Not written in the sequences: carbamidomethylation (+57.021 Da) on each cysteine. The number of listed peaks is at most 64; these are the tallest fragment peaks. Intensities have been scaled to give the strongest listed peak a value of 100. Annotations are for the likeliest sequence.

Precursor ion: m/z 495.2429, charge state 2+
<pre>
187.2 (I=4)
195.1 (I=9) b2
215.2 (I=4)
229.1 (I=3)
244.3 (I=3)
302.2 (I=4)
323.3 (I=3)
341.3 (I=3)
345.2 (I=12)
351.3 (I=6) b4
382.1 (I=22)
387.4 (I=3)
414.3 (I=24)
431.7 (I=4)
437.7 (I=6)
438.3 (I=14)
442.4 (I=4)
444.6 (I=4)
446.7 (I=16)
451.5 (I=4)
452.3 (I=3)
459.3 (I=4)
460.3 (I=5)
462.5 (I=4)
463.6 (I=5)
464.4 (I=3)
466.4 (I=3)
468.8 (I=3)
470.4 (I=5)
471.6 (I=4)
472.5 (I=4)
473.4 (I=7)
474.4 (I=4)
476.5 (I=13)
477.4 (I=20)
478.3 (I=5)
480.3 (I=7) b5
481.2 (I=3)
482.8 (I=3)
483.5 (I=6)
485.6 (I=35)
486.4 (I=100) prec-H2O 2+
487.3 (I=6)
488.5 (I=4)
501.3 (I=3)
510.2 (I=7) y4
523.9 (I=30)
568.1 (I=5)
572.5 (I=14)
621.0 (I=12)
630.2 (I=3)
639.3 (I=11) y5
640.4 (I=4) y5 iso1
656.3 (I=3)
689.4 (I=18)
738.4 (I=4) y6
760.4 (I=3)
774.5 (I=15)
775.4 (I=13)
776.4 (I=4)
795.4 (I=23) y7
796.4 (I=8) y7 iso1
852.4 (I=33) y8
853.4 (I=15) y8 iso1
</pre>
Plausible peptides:
- HGGVETFSR, probability 99%
Modifications: none
Calculated mass: 988.4726 Da
Error: -1.4 ppm
Matched intensity: 35%
Backbone bonds with an ion: 5 of 8
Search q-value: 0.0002

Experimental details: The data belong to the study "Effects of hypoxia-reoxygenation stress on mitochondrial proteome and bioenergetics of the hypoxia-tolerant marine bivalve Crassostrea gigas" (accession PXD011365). Sample: Magallana gigas. Sample conditions: material: gill mitochondria; extract: phosphoprotein-enriched mitochondrial proteins. The protease used was trypsin. Low-resolution MS/MS; allow 0.5 m/z on fragment masses.